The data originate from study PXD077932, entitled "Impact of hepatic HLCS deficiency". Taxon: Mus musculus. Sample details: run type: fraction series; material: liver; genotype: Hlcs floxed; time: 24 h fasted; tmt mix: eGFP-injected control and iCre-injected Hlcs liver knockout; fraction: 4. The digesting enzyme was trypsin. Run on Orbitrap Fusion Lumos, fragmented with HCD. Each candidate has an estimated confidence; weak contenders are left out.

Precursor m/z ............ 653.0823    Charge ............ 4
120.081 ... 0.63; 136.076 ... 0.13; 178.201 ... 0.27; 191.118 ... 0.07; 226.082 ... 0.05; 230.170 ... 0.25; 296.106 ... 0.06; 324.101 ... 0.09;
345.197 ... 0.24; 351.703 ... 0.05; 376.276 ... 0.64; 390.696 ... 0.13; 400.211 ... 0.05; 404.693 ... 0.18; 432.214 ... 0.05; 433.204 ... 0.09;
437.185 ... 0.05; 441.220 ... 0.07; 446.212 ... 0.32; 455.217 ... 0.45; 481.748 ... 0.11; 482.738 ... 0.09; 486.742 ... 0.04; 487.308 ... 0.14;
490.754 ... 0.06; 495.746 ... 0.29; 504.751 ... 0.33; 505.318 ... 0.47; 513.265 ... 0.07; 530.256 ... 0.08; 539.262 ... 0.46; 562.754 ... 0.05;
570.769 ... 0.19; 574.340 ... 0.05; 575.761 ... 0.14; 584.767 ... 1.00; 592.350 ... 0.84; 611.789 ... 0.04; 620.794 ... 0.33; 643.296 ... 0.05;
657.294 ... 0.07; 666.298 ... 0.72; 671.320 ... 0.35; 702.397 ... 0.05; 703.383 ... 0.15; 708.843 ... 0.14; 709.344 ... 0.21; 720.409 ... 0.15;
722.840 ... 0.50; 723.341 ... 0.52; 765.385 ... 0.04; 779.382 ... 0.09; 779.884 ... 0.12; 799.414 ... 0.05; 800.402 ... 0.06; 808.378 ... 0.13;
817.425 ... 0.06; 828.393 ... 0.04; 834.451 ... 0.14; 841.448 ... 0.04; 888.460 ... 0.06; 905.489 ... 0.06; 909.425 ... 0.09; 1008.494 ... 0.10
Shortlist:
1. [TMT6plex]-DPNDHTVC[Carbamidomethyl]YLLFANQSEK[TMT6plex] 0.99
Mods: a TMT 6/10/11-plex tag on the N-terminus, carbamidomethylation on C8 and a TMT 6/10/11-plex tag on K18; Calculated mass: 2608.2997 Da; Bond coverage: 15 of 17; Protein: NADH-cytochrome b5 reductase 3 (Cyb5r3, Q9DCN2); Residues: 197-214; Precursor neutral mass: 2608.300 Da; Stretches of unproven order: P2-D4
Explained peaks: [(120.081, "imm. F"), (136.076, "imm. Y"), (230.170, "whole tag"), (296.106, "internal C[Carbamidomethyl]Y-CO"), (324.101, "internal C[Carbamidomethyl]Y"), (345.197, "b_1"), (351.703, "y_4-H2O^2+"), (376.276, "y_1"), (404.693, "b_5^2+"), (437.185, "internal C[Carbamidomethyl]YL"), (446.212, "b_6-H2O^2+"), (455.217, "b_6^2+"), (487.308, "y_2-H2O"), (495.746, "b_7-H2O^2+"), (504.751, "b_7^2+"), (505.318, "y_2"), (539.262, "b_3-NH3"), (574.340, "y_3-H2O"), (575.761, "b_8-H2O^2+"), (584.767, "b_8^2+"), (592.350, "y_3"), (657.294, "b_9-H2O^2+"), (666.298, "b_9^2+"), (671.320, "b_4"), (702.397, "y_4-H2O"), (703.383, "y_4-NH3"), (720.409, "y_4"), (722.840, "b_10^2+"), (723.341, "b_10^2+ iso1"), (779.382, "b_11^2+"), (779.884, "b_11^2+ iso1"), (808.378, "b_5"), (817.425, "y_5-NH3"), (834.451, "y_5"), (888.460, "y_6-NH3"), (905.489, "y_6"), (909.425, "b_6"), (1008.494, "b_7")]